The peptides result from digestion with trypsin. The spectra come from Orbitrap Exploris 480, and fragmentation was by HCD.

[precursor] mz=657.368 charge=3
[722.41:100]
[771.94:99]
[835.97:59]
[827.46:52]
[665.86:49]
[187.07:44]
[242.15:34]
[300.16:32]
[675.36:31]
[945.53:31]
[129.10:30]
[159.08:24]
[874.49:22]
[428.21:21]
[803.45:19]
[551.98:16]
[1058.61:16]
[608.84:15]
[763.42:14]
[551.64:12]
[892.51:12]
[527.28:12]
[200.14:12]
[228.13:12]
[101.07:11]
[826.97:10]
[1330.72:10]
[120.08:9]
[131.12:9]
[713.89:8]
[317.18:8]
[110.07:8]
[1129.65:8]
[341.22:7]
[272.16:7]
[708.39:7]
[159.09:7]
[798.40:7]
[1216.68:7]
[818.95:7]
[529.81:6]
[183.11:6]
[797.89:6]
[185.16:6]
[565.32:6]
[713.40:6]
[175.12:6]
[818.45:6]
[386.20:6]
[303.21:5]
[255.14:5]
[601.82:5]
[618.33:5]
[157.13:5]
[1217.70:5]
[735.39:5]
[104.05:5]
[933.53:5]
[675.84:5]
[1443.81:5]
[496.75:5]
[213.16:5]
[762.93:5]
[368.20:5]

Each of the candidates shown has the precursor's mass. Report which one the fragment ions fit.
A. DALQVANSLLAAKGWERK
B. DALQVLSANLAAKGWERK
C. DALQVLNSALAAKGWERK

Candidate C, DALQVLNSALAAKGWERK. How many b and y ions match? 17 for A, 19 for B and 23 for C.

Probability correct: 99%
Assigned peaks:
y2	303.21
y4	618.33
y5	675.36
y6	803.45
y7	874.49
y8	945.53
y9	1058.61
y9++	529.81
y10	1129.65
y10++	565.32
y11	1216.68
y11++	608.84
y12	1330.72
y12++	665.86
y13	1443.81
y13++	722.41
y14++	771.94
y15++	835.97
y16++	892.51
b2	187.07
b3	300.16
b4	428.21
b5	527.28
y1-H2O	129.10
y13-H2O++	713.40
y13-NH3++	713.89
y14-H2O++	762.93
y14-NH3++	763.42
y15-H2O++	826.97
y15-NH3++	827.46
a2	159.08
a3	272.16
int(VL-CO)	185.16
int(AK)	200.14
int(VL)	213.16
int(QV)	228.13
int(LQ)	242.15
int(LNSA)	386.20
imm. Q	101.07
imm. W	159.09